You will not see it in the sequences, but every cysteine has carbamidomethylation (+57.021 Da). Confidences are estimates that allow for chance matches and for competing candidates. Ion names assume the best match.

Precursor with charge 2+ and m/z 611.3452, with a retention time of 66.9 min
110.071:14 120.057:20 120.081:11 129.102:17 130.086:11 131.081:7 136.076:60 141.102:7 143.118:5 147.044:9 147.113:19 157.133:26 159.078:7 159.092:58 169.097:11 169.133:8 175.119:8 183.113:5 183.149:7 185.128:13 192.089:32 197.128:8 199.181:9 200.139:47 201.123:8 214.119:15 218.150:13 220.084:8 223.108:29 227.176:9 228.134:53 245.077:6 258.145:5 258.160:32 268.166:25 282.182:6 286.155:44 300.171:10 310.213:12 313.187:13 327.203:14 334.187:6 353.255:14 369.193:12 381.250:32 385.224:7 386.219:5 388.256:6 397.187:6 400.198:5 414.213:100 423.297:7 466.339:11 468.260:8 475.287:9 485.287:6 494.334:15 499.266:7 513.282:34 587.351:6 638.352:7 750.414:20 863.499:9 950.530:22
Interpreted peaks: {"136.076": "imm Y", "950.530": "y8", "750.414": "y6", "863.499": "y7", "175.119": "y1", "159.078": "b2", "131.081": "a2", "587.351": "y5"}
Proposed peptide: SALSLYELGLR
Confidence: fairly confident
Also possible: n/a
PTMs: none | Molecular formula: C55H92N14O17 | Calculated monoisotopic mass: 1220.6765 Da | Precursor mass error: -0.5 ppm | Observed mass: 1220.676 Da

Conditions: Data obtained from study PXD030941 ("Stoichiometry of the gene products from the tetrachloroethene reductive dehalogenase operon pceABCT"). Sample origin: Dehalobacter restrictus. For digestion, trypsin was used. Data were collected with HCD fragmentation on Orbitrap Exploris 480.